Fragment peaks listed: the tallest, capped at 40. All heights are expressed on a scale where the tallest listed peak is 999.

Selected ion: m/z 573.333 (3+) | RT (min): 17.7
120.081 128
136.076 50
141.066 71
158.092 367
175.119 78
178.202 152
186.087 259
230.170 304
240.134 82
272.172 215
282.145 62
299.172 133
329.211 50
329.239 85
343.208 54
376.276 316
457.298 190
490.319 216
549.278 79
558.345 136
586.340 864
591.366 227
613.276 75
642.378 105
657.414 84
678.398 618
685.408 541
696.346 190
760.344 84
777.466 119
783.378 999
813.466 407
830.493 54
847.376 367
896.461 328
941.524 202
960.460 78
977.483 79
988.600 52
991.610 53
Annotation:
376.28 y1 +K(tmt)
490.32 y2 +N
591.37 y3 +T
678.40 y4 +S
777.47 y5 +V
329.24 b1 +(tmt)-V
457.30 b2 +Q
586.34 b3 +E
685.41 b4 +V
813.47 b5 +Q
941.52 b6 +Q
558.35 a3
657.41 a4
230.17 intact tag
ID: (tmt)-VQEVQQVSTNK(tmt)
Reliability: 0.99
Modifications: a TMT 6/10/11-plex tag on the N-terminus and a TMT 6/10/11-plex tag on K11 | Elemental formula: C68[13C]8H130N18[15N]2O24 | Theoretical neutral mass: 1716.9776 Da | Cleavages seen: 10 of 10 | Protein match: Fatty acid synthase (Fasn, P19096) | Location: 479-489 | Taxon: Mus musculus | Residues the ladder does not order: none

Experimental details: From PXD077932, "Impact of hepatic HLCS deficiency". The sample originates from Mus musculus. The sample: run type: fraction series; material: liver; genotype: Hlcs floxed; time: 24 h fasted; tmt mix: eGFP-injected control and iCre-injected Hlcs liver knockout; fraction: 1. Enzyme used for proteolysis: trypsin. How were the spectra acquired? On Orbitrap Fusion Lumos, using HCD.